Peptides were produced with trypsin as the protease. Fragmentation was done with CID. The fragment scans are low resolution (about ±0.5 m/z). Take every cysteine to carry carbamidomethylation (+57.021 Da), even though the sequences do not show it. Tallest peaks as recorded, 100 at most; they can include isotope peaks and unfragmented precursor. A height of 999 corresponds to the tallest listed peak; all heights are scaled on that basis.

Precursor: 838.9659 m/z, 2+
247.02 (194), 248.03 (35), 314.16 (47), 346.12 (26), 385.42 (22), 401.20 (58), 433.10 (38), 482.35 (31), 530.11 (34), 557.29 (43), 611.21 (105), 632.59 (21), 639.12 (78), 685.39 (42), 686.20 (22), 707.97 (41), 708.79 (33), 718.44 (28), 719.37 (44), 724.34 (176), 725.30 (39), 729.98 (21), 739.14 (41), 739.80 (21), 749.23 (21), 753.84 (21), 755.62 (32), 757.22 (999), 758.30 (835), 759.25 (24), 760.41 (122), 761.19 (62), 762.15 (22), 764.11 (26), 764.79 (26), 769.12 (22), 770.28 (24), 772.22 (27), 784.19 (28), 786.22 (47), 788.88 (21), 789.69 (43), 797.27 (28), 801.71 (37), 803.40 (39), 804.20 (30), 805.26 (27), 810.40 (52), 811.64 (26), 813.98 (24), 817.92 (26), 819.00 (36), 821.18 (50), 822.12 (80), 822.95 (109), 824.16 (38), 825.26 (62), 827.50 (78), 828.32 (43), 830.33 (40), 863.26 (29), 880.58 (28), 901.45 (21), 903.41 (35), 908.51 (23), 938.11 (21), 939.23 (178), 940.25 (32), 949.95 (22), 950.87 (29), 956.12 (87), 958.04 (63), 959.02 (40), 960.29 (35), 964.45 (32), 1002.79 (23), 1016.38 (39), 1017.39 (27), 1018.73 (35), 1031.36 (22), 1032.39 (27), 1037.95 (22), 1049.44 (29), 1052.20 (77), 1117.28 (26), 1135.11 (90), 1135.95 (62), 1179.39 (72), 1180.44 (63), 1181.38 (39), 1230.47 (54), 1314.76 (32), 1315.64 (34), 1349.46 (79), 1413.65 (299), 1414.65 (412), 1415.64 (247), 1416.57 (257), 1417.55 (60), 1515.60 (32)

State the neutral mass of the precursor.
1675.917 Da = 2 × (m/z − 1.00728).

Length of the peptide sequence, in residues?
Its length is 16 residues.

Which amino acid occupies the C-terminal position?
Arginine, R.

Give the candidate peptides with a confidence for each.
ISLALYDDTGAGVLIR
Match probability: 0.99

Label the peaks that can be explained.
b3 = 314.16, y3 = 401.20, y4-18 = 482.35, y5 = 557.29, y6-17 = 611.21, y7 = 685.39, y7 13C = 686.20, y9 = 901.45, b10 = 1049.44

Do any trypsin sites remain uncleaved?
No missed sites.

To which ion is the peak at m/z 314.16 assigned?
That peak, m/z 314.16, is b3: the first 3 residues (ISL), charge 1+.

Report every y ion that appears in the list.
y3, y5, y7 and y9.